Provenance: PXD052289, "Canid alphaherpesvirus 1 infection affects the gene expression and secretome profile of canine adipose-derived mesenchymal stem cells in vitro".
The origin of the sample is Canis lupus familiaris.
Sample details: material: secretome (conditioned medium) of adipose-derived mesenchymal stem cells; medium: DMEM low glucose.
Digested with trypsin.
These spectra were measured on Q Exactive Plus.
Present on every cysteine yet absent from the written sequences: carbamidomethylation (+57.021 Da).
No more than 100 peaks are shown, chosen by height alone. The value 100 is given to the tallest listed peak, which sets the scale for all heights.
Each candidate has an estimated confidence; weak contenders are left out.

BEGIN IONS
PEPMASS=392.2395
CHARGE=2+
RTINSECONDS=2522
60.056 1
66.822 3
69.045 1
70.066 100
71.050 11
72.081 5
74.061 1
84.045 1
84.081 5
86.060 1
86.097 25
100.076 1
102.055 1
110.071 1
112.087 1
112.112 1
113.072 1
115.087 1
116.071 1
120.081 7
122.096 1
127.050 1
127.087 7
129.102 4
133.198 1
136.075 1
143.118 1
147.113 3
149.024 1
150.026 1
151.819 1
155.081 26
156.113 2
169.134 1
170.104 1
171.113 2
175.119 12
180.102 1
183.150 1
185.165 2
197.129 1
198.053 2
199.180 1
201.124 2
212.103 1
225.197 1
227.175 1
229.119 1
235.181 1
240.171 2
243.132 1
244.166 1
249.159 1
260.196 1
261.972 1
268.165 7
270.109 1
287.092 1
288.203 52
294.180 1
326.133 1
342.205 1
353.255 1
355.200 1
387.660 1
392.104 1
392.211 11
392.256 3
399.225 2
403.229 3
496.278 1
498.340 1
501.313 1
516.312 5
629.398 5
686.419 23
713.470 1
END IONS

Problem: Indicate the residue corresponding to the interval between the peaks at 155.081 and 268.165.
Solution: With a residue mass of 113.084, leucine or isoleucine (L/I) matches the gap of 113.084.

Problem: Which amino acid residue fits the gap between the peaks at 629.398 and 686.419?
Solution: Observed difference: 57.021. Matching residue: glycine (G). Residue mass: 57.021.

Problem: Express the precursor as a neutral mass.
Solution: The value is 782.464 Da, the product of (m/z − 1.00728) and 2.

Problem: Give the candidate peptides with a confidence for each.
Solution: PGLLDLR
Estimated confidence: near certain

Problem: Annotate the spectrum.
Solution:
Imm-P: 70.066
Imm-L/I: 86.097
Imm-R-NH3: 112.087
a2: 127.087
int(GL-CO): 143.118
b2: 155.081
int(GL): 171.113
y1: 175.119
int(LL-CO): 199.180
int(LD-CO): 201.124
int(LL): 227.175
int(LD): 229.119
a3: 240.171
b3: 268.165
y2: 288.203
int(LLD): 342.205
int(GLLD): 399.225
y3: 403.229
b5: 496.278
y4: 516.312
y5: 629.398
y6: 686.419